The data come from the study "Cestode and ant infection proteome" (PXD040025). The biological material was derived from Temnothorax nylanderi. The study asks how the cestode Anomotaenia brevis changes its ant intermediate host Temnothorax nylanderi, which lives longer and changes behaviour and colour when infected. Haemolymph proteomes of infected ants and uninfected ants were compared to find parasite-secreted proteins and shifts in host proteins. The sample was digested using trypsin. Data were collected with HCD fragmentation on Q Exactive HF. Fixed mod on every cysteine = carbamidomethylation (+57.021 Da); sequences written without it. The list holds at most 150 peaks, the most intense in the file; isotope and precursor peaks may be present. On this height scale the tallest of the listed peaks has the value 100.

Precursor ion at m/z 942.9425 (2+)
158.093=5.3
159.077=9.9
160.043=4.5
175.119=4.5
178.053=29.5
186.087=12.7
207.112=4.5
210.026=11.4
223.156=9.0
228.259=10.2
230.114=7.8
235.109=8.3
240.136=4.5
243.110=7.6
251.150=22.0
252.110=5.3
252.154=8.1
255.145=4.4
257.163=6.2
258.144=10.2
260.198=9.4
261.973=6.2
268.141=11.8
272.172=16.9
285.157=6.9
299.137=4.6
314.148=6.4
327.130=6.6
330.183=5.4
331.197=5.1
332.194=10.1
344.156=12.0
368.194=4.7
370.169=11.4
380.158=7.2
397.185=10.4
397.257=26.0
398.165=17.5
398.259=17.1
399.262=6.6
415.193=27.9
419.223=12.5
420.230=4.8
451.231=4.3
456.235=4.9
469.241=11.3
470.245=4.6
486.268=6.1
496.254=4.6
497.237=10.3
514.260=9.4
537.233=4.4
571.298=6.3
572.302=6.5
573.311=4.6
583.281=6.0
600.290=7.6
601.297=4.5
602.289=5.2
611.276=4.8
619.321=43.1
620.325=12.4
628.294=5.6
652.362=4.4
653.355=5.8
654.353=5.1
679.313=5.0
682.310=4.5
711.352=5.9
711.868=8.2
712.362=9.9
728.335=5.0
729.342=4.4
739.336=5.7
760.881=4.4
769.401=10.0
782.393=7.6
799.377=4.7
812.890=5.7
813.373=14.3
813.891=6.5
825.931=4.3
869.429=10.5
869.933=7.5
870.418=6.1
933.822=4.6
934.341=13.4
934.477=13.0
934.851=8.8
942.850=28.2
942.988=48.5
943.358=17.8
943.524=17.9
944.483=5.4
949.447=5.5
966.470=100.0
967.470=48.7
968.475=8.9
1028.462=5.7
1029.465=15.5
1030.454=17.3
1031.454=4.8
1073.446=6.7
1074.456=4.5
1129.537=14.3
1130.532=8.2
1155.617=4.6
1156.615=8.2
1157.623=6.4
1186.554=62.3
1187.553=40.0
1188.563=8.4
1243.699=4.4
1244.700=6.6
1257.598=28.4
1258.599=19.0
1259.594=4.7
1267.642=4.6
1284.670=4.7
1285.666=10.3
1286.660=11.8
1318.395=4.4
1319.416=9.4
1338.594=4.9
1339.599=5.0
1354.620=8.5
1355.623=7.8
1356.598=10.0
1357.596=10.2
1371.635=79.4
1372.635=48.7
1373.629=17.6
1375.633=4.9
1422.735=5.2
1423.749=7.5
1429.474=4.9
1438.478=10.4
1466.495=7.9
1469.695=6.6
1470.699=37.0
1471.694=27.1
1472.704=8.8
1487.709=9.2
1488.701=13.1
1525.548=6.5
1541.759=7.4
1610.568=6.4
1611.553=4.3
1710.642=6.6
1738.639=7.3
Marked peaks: y8 = 966.470 | y12 = 1371.635 | y10 = 1186.554 | y8 iso1 = 967.470 | y12 iso1 = 1372.635 | y5 = 619.321 | y10 iso1 = 1187.553 | y13 = 1470.699 | y11 = 1257.598 | b5 = 415.193 | y13 iso1 = 1471.694 | y11 iso1 = 1258.599 | y12 iso2 = 1373.629 | b5-NH3 = 398.165 | y2 = 272.172 | y9 = 1129.537 | internal AN = 186.087 | y5 iso1 = 620.325 | b4 = 344.156 | y7 = 869.429 | b5-H2O = 397.185 | b6-NH3 = 497.237 | b2 = 159.077 | b6 = 514.260 | y8 iso2 = 968.475 | y13 iso2 = 1472.704 | y12-NH3 = 1354.620 | y10 iso2 = 1188.563 | y9 iso1 = 1130.532 | b3 = 230.114 | y12-NH3 iso1 = 1355.623 | internal GAN = 243.110 | y6 = 782.393 | y14 = 1541.759 | internal NAV = 285.157 | b4-NH3 = 327.130 | internal GANA = 314.148 | a6 = 486.268 | b9-NH3 = 739.336 | b7 = 628.294 | y8-NH3 = 949.447 | y1-NH3 = 158.093 | y5-NH3 = 602.289 | b7-NH3 = 611.276 | y11 iso2 = 1259.594 | b6-H2O = 496.254 | y1 = 175.119 | b8-NH3 = 682.310 | y2-NH3 = 255.145
Best match: TGANAVNAGYPSYPSYPR (very likely)
Mods: none
Chemical formula: C84H121N23O27
Monoisotopic mass: 1883.8802 Da
Explained intensity: 50%
Bond coverage: 14 of 17
Observed mass: 1883.870 Da
Stretches of unproven order: T1-G2, P14-Y16